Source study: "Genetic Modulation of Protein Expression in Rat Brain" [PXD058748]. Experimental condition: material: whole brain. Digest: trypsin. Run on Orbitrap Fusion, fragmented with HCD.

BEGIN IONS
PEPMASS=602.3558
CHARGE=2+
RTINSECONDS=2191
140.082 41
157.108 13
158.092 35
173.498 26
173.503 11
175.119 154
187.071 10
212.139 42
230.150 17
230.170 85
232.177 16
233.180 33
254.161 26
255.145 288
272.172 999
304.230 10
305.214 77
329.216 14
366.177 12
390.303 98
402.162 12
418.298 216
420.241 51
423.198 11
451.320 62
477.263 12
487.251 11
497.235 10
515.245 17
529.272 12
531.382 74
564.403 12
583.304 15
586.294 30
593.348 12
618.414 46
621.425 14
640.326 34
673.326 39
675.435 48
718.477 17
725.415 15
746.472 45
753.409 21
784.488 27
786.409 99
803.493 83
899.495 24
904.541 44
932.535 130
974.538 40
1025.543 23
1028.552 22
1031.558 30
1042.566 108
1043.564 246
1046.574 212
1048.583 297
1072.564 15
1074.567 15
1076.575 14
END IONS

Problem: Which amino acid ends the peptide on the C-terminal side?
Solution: Arginine, written R.

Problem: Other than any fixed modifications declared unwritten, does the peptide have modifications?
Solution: Yes. Modification entry: a TMTpro tag on the N-terminus.

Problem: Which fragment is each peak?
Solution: {"157.108": "y(1)-H2O", "158.092": "y(1)-NH3", "175.119": "y(1)", "187.071": "int GE", "254.161": "y(2)-H2O", "255.145": "y(2)-NH3", "272.172": "y(2)", "305.214": "cleaved tag", "390.303": "a(1)", "418.298": "b(1)", "529.272": "y(5)", "531.382": "b(2)", "586.294": "y(6)", "593.348": "parent-H2O 2+", "618.414": "b(3)", "673.326": "y(7)", "675.435": "b(4)", "718.477": "a(5)", "746.472": "b(5)", "786.409": "y(8)", "803.493": "b(6)", "904.541": "a(7)", "932.535": "b(7)"}

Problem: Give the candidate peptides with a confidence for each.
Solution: (tmtpro)-ILSGAGEPR
ID confidence: very high, 99%

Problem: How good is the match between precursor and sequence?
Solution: Calculated m/z 602.3545 implies an error of +2.2 ppm.

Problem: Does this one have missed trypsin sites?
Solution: None were missed.

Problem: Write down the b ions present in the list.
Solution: b1, b2, b3, b4, b5, b6 and b7.